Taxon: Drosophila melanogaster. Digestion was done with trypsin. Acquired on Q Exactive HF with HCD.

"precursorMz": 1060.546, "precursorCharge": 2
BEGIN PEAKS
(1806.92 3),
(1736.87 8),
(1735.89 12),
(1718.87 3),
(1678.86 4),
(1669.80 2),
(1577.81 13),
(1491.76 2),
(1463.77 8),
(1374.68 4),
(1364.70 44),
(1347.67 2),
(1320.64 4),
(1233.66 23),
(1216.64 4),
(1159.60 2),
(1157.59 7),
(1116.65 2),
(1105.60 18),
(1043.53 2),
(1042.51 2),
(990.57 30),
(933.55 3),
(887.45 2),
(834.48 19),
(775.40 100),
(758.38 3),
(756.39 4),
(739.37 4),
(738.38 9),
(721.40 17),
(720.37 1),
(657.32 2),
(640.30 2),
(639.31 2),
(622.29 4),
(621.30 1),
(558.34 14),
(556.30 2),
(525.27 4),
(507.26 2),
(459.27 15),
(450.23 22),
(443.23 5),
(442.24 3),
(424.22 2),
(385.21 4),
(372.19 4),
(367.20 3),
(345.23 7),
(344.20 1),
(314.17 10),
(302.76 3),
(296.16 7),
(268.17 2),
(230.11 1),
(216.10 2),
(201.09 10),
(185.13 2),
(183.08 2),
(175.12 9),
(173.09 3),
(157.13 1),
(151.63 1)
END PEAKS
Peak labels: 157.13: int. AL-CO | 173.09: a2 | 175.12: y1 | 183.08: b2-H2O | 185.13: int. AL | 201.09: b2 | 216.10: int. TN | 230.11: int. AGT | 296.16: b3-H2O | 314.17: b3 | 345.23: y3 | 367.20: b4-H2O | 372.19: int. GTNV | 385.21: b4 | 424.22: b5-H2O | 442.24: y4-NH3 | 459.27: y4 | 525.27: b6-H2O | 558.34: y5 | 639.31: b7-H2O | 640.30: b7-NH3 | 657.32: b7 | 721.40: y6 | 738.38: b8-H2O | 756.39: b8 | 834.48: y7 | 933.55: y8 | 990.57: y9 | 1105.60: y10 | 1216.64: y11-NH3 | 1233.66: y11 | 1347.67: y12-NH3 | 1364.70: y12 | 1463.77: y13 | 1577.81: y14 | 1678.86: y15 | 1735.89: y16 | 1806.92: y17
Putative IDs:
  EALAGTNVMQDGVLYVNGIR - 99%
Modifications: none | Chemical formula: C91H150N26O30S | Theoretical neutral mass: 2119.0732 Da | Intensity explained: 63% | Bonds covered: 17 of 19 | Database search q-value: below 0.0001 | Taxon: Drosophila melanogaster | Observed mass: 2119.077 Da | Residues the ladder does not order: E1-A2, G18-I19